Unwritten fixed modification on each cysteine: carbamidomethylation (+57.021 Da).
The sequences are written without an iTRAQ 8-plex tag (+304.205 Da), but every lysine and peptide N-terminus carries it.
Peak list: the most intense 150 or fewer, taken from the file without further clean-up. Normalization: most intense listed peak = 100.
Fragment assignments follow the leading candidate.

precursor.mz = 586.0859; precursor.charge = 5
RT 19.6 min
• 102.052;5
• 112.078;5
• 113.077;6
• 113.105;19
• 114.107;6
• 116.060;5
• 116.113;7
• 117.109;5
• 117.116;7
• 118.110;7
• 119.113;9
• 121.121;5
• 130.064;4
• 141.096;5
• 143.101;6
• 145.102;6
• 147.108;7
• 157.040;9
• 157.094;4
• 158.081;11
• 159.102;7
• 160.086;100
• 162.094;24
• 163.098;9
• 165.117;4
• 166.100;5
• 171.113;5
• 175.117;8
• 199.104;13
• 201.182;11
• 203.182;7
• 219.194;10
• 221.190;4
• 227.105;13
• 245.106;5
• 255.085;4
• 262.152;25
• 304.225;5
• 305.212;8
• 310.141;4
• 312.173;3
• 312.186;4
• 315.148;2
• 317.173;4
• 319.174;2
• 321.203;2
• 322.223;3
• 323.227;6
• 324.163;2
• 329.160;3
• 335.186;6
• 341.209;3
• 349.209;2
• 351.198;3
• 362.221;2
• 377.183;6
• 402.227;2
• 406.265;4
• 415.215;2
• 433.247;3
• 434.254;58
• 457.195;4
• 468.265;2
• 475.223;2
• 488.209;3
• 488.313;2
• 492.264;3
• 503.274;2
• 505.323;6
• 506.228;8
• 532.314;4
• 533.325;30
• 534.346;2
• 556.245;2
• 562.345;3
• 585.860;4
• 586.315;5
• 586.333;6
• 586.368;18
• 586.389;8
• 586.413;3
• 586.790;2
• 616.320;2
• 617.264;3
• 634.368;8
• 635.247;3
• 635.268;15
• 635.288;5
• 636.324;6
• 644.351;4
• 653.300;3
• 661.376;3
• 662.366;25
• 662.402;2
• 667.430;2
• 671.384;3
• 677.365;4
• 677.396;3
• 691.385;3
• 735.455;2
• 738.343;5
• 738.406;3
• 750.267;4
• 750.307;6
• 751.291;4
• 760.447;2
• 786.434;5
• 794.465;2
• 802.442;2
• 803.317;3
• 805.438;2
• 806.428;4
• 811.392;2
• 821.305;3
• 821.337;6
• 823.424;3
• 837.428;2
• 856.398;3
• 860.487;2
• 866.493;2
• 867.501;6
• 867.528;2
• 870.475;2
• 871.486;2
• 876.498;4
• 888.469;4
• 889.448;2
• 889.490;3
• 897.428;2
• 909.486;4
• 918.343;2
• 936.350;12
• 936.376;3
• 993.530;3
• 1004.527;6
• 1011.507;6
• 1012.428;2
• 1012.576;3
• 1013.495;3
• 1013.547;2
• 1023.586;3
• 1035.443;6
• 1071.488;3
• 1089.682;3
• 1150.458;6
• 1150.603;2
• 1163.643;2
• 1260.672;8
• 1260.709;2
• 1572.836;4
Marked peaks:
175.117  y(1)
262.152  y(2)
377.183  y(3)
506.228  y(4)
635.268  y(5)
750.307  y(6)
821.337  y(7)
936.350  y(8)
1035.443  y(9)
1150.458  y(10)
856.398  y(12)^2
434.254  b(1)
533.325  b(2)
662.366  b(3)
888.469  b(5)
488.209  y(4)-18
245.106  y(4)-17^2
617.264  y(5)-18
803.317  y(7)-18
918.343  y(8)-18
644.351  b(3)-18
406.265  a(1)
505.323  a(2)
634.368  a(3)
457.195  EPTE internal
806.428  EEKD internal
1004.527  PTEEKD internal
305.212  whole tag
113.105  reporter
114.107  reporter
116.113  reporter
117.109  reporter
117.116  reporter
118.110  reporter
119.113  reporter
121.121  reporter
Suggested sequence: EVEPEPTEEKDVDADEEDSR, firm, 99%
Error: +3.6 ppm
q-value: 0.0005
Protein: Eukaryotic translation initiation factor 2 subunit 2 (Eif2s2, Q99L45)
Residues: 43-62
Observed mass: 2925.393 Da
Stretches of unproven order: P4-E5, P6-E8, E9-K10

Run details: Sample source (organism): Mus musculus. Experimental condition: material: cultured fibroblast cells; time: 24 h treatment; medium: DMEM with 10% fetal bovine serum; mixed in run: normal NIH-3T3 and Ras-transformed NIH-3T3 cells treated with vehicle (DMSO), geldanamycin, PU-H71 or pochoxime A. Digest: trypsin. Instrument = TripleTOF 5600.